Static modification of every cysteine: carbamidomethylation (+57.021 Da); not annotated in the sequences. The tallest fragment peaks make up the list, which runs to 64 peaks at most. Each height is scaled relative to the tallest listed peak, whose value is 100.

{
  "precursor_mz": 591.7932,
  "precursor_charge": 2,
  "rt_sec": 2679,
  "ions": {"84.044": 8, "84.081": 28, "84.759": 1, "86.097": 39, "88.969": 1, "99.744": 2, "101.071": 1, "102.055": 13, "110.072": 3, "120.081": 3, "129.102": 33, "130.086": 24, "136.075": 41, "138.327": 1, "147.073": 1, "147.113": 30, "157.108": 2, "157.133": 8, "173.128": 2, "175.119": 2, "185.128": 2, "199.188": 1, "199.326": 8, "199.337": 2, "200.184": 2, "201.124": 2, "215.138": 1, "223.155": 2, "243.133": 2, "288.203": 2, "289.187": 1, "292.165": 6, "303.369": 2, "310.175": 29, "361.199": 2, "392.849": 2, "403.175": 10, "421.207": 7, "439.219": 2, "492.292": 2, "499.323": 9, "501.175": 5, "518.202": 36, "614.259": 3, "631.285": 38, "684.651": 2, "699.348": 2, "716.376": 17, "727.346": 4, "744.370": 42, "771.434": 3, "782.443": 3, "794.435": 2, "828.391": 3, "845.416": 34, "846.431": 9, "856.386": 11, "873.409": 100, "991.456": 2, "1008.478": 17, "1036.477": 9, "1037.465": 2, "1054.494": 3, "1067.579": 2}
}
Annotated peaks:
| m/z | ion |
|---|---|
| 147.113 | y1+ +K |
| 310.175 | y2+ +Y |
| 439.219 | y3+ +E |
| 403.175 | b3+ +RMD |
| 518.202 | b4+ +D |
| 631.285 | b5+ +L |
| 744.370 | b6+ +L |
| 873.409 | b7+ +E |
| 1036.477 | b8+ +Y |
| 129.102 | y1-H2O+ |
| 130.086 | y1-NH3+ |
| 292.165 | y2-H2O+ |
| 421.207 | y3-H2O+ |
| 1008.478 | y8-H2O+ |
| 501.175 | b4-NH3+ |
| 614.259 | b5-NH3+ |
| 727.346 | b6-NH3+ |
| 856.386 | b7-NH3+ |
| 716.376 | a6+ |
| 845.416 | a7+ |
| 215.138 | int(LE-CO) |
| 243.133 | int(LE) |
| 84.044 | immonium E-H2O |
| 84.081 | immonium K-NH3 |
| 86.097 | immonium L/I |
| 102.055 | immonium E |
| 136.075 | immonium Y |
Best candidate: RMDDLLEYK
Confidence: 99%
Next best: nothing close
Mods: none
Monoisotopic mass: 1181.5751 Da
Error: -2.7 ppm
Explained intensity: 85%
Bond coverage: 6 of 8
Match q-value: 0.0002
Order taken from the database: R1-D3

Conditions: The specimen is from Schistosoma mansoni. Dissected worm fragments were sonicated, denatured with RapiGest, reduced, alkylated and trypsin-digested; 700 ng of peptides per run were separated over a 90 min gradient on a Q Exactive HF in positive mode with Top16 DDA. Conditions of this sample: material: esophageal fragment of adult worm; time: adult, 45 days after mouse infection. Protein digestion was performed with trypsin. The instrument was Q Exactive HF.